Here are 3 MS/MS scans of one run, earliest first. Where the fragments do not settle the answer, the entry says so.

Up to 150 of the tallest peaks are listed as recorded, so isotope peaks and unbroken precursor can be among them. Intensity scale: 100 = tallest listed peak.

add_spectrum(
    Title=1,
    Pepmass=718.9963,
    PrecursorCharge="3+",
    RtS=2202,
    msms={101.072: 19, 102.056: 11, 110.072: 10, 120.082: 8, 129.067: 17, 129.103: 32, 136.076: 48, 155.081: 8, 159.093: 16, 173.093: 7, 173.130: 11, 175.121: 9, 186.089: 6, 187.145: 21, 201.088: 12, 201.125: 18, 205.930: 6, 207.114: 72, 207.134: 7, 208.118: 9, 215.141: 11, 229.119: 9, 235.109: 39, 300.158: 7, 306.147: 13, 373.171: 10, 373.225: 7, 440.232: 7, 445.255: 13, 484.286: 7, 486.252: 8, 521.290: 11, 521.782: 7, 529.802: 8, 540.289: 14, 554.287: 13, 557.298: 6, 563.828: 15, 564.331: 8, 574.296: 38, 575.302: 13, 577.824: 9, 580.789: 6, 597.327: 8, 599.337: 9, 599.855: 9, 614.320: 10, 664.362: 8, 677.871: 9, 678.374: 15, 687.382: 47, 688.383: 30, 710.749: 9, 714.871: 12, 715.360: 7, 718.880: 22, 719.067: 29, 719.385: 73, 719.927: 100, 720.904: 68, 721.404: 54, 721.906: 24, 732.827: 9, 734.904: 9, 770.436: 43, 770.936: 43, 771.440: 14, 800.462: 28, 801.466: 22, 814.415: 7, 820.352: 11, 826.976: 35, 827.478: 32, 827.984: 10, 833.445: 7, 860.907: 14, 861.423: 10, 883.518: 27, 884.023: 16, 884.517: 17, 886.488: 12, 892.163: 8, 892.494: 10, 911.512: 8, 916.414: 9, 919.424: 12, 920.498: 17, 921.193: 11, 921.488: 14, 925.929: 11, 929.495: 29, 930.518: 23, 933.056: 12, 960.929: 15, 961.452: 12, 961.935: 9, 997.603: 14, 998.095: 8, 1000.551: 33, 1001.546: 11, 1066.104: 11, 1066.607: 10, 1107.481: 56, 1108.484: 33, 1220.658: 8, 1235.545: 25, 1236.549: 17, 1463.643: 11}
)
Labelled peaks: no ion series assigned
Sequence: no peptide assigned

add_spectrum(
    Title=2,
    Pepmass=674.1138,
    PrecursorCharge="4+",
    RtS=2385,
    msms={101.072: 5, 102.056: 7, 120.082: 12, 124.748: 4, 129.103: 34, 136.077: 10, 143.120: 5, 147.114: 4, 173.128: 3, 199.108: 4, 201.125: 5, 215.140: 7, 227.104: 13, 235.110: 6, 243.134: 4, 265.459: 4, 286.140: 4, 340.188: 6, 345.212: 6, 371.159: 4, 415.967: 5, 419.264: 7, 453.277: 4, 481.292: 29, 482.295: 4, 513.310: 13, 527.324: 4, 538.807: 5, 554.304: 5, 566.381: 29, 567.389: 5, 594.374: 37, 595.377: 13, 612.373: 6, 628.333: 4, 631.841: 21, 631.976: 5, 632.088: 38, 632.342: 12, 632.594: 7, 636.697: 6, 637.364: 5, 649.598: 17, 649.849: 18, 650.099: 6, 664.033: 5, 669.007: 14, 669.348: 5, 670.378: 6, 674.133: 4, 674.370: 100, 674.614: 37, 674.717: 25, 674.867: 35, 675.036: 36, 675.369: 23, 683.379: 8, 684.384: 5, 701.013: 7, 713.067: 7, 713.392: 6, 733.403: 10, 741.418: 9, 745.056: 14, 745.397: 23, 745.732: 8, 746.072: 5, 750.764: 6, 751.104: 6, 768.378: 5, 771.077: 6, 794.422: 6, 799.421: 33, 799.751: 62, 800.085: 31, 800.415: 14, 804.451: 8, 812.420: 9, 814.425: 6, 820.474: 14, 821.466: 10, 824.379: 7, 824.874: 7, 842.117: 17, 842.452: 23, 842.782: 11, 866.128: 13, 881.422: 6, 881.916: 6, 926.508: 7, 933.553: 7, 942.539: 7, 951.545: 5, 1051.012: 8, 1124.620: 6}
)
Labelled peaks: no ion series assigned
Sequence: unidentified

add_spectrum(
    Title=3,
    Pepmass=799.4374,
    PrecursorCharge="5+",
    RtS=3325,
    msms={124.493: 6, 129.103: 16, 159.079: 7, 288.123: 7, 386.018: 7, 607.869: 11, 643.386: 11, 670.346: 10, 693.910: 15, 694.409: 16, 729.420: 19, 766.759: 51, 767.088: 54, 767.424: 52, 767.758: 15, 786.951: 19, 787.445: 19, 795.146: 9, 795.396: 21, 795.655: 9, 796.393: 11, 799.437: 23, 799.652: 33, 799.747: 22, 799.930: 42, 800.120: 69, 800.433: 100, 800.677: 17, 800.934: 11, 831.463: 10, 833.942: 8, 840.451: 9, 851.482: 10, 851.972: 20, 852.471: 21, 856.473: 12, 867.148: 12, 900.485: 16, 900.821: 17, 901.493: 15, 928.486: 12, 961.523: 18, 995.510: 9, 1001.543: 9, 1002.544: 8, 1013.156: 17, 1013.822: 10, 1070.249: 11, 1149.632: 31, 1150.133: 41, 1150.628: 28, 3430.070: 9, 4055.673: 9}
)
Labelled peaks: no ion series assigned
Sequence: no confident match

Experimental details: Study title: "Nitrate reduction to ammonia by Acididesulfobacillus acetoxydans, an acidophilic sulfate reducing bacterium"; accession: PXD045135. Organism of origin: Acididesulfobacillus acetoxydans. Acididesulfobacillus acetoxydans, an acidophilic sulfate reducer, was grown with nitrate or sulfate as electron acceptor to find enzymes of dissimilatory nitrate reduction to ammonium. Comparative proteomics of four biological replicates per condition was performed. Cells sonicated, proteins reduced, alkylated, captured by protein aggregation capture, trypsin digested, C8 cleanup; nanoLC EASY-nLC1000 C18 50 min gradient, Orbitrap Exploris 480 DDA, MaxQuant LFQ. The sample: strain: DSM 29876; material: cells; medium: anoxic basal medium with glycerol and yeast extract; time: mid-exponential phase; treatment: sulfate as electron acceptor (20 mM sulfate). The proteins were cleaved with trypsin. Fragmentation by HCD; spectra measured on Orbitrap Exploris 480.